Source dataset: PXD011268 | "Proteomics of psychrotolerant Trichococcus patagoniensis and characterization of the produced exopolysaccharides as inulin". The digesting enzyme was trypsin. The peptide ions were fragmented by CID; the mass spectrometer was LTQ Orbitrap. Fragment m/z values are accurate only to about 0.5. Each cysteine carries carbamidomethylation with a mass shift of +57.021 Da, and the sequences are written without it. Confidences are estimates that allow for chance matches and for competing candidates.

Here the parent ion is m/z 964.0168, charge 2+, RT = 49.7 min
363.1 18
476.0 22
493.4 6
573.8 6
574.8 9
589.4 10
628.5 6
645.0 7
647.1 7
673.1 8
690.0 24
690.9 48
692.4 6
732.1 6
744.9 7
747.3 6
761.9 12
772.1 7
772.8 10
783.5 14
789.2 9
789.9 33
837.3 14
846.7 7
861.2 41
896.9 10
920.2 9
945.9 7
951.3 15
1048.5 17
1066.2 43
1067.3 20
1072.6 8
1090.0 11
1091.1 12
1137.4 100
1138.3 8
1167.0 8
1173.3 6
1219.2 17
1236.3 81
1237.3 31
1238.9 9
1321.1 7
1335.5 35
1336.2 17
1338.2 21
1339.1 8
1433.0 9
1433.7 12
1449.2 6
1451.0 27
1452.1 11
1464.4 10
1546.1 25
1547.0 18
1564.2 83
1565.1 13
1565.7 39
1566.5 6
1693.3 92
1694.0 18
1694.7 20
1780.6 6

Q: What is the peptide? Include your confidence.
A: VYVTEVVADNFTLLESK - 0.99

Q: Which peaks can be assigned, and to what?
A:
| m/z | ion |
|---|---|
| 363.1 | y3 |
| 476.0 | y4 |
| 573.8 | b5-H2O |
| 673.1 | b6-H2O or y6-NH3 |
| 690.0 | y6 |
| 690.9 | b6 |
| 772.1 | b7-H2O |
| 783.5 | y14²⁺ |
| 837.3 | y7 |
| 861.2 | b8 |
| 951.3 | y8 |
| 1066.2 | y9 |
| 1067.3 | y9+i |
| 1137.4 | y10 |
| 1138.3 | y10+i |
| 1219.2 | b11-H2O or y11-NH3 |
| 1236.3 | y11 |
| 1335.5 | y12 |
| 1433.7 | b13-H2O |
| 1464.4 | y13 |
| 1565.7 | y14 |
| 1780.6 | b16 |

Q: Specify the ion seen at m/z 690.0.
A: The signal at m/z 690.0 corresponds to y6, namely the last 6 residues (TLLESK), charge 1+.